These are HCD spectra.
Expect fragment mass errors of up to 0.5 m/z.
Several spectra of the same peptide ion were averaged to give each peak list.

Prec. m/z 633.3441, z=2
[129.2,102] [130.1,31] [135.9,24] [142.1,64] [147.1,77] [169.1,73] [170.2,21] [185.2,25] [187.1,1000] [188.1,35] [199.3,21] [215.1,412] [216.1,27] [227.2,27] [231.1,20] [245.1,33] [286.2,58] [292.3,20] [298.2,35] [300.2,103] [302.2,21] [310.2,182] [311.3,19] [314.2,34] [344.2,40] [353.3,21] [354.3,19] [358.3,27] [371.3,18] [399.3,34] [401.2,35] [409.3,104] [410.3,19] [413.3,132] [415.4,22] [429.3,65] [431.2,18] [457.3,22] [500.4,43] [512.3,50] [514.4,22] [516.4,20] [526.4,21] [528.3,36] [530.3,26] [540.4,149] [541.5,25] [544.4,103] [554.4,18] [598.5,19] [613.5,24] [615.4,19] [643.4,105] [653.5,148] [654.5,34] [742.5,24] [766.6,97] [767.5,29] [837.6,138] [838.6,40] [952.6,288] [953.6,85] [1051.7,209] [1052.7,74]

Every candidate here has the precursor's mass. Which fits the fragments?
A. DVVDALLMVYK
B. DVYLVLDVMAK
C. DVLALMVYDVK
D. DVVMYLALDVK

Answer A: DVVDALLMVYK.

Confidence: secure, 99%
Matched peaks: 129.2 y1-H2O | 147.1 y1 | 187.1 a2 | 215.1 b2 | 286.2 a3 | 292.3 y2-H2O | 310.2 y2 | 314.2 b3 | 401.2 a4 | 409.3 y3 | 410.3 y3 isotope | 429.3 b4 | 500.4 b5 | 526.4 y9^2+ | 540.4 y4 | 541.5 y4 isotope | 613.5 b6 | 653.5 y5 | 654.5 y5 isotope | 766.6 y6 | 767.5 y6 isotope | 837.6 y7 | 838.6 y7 isotope | 952.6 y8 | 953.6 y8 isotope | 1051.7 y9 | 1052.7 y9 isotope